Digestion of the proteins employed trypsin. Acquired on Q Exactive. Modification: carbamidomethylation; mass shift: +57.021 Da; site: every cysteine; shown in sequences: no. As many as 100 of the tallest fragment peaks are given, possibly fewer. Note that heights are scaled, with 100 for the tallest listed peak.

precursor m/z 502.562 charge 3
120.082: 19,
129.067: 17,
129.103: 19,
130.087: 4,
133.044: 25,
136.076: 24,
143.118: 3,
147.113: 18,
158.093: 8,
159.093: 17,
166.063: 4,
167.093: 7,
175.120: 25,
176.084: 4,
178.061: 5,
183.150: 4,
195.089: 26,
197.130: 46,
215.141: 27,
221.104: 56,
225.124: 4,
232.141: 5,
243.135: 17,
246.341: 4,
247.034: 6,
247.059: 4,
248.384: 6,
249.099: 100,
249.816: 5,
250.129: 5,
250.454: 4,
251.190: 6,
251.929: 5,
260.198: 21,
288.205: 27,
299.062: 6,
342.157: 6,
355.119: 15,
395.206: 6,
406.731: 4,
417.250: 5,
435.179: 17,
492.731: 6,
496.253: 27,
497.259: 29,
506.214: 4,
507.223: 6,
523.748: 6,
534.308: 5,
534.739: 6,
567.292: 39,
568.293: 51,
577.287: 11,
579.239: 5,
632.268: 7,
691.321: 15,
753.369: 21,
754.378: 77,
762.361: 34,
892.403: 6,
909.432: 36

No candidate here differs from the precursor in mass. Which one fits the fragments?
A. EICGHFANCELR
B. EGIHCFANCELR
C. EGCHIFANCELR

A. Matched ions (b and y): 10 for A, 7 for B and 7 for C.

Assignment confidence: 99%
What each peak is: F immonium (120.082); C(cam) immonium (133.044); y(1)-NH3 (158.093); y(1) (175.120); a(2) (215.141); b(2)-H2O (225.124); b(2) (243.135); y(2) (288.205); internal GHF (342.157); internal CGH (355.119); y(3) (417.250); y(8)++ (523.748); y(4) (577.287); b(5)-H2O (579.239); y(10)++ (632.268); y(5) (691.321); y(6) (762.361); y(7)-NH3 (892.403); y(7) (909.432)